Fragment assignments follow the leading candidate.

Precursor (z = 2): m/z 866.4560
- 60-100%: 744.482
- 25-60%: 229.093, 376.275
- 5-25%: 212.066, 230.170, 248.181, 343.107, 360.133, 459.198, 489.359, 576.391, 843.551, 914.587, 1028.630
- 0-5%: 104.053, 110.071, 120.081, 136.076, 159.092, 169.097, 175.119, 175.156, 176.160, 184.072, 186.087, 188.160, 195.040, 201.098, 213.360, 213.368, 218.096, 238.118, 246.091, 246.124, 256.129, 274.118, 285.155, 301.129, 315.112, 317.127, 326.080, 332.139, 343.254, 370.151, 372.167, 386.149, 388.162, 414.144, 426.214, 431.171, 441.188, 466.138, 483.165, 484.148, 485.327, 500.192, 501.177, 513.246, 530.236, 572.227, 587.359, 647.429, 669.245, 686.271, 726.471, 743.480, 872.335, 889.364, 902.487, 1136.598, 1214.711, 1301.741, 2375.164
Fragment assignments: y1 = 376.28, y2 = 489.36, y3 = 576.39, y4 = 647.43, y5 = 744.48, y6 = 843.55, y7 = 914.59, y8 = 1028.63, y9 = 1214.71, y10 = 1301.74, b2 = 229.09, b3 = 360.13, b4 = 431.17, b8 = 889.36, y5-H2O = 726.47, b2-NH3 = 212.07, b3-NH3 = 343.11, b4-NH3 = 414.14, b5-H2O = 500.19, b5-NH3 = 501.18, b6-H2O = 686.27, b8-NH3 = 872.34, a2 = 201.10, a3 = 332.14, PA internal = 169.10, NA internal = 186.09, NM-CO internal = 218.10, PAS-H2O internal = 238.12, NM internal = 246.09, SW-CO internal = 246.12, PAS internal = 256.13, SW internal = 274.12, NAV internal = 285.16, WN internal = 301.13, NMA internal = 317.13, SWN-H2O internal = 370.15, WNA internal = 372.17, SWN internal = 388.16, ASWN internal = 459.20, imm(M) = 104.05, imm(W) = 159.09, tag ion = 230.17
Top hit: NNMASWNAVPASIK(tmt)
How sure: high, 99%
Modified residues: a TMT 6/10/11-plex tag on K14
Chemical formula: C73[13C]4H123N20[15N]O22S
Explained intensity: 86%
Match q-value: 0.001
Taxon: Homo sapiens
Residues whose order the peaks leave open: none

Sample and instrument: The biological source of the sample is Homo sapiens. Protease: trypsin. The data come from Q Exactive HF-X. Processing: isotope clusters collapsed and converted to charge 1; other peaks left as measured.